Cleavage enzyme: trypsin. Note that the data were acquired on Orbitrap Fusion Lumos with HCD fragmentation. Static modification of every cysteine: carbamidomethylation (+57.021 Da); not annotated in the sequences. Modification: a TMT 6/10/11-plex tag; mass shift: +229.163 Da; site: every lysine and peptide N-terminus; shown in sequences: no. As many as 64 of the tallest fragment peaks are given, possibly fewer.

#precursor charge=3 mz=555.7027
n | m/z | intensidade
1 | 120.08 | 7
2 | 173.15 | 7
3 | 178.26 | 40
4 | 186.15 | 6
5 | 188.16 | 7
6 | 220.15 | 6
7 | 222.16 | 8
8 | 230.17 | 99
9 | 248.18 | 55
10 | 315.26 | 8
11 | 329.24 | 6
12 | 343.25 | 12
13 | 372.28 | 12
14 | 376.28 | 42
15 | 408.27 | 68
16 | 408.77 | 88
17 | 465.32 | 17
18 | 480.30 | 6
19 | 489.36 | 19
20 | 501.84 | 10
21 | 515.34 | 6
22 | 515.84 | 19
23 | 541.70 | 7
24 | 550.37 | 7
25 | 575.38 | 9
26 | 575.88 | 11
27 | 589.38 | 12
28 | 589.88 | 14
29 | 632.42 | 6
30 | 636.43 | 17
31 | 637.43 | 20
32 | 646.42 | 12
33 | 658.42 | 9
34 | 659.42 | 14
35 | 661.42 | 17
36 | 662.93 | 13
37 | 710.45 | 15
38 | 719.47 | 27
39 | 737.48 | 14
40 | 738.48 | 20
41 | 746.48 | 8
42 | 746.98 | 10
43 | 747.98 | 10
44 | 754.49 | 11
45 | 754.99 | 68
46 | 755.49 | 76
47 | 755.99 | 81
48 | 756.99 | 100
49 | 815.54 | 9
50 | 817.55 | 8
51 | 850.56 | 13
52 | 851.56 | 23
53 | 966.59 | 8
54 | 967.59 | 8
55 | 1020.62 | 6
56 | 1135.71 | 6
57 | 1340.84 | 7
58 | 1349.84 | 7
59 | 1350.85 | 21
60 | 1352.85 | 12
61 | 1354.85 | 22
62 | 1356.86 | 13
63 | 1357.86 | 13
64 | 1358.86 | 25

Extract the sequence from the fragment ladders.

Precursor m/z = 555.7027, charge = 3+, neutral mass = 1664.086 Da.

The y series is read from the C-terminus and starts from water plus a proton (19.018):
y1 376.28: +357.26 = K(+229.16)
y2 489.36: +113.08 = L/I
y3 636.43: +147.07 = F
y4 737.48: +101.05 = T
y5 850.56: +113.08 = L/I
MH+ - last y ion: 814.53 = a gap that this step does not resolve

The b ions, taken from the N-terminus, build up from a proton (1.007):
b1 343.25: +342.24 = L/I with the terminal +229.16
b3 815.54: +472.29 = possibly D + K(+229.16) (order not shown)

Partial sequence: L[472.29 Da]LTFLK. Mass does not tell L from I, so L stands for either.

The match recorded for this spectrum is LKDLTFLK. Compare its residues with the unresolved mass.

K[TMT6plex]D accounts for the 472.29 gap (calc. 472.285).
The peptide's calculated mass is 1664.085 Da.

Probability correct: 99%
Assignments:
immonium F: 120.08
tag ion: 230.17
a1: 315.26
b1: 343.25
y1: 376.28
b3^2: 408.27
y2: 489.36
b5^2: 515.34
y3: 636.43
y4-H2O: 719.47
y4: 737.48
b3: 815.54
y5: 850.56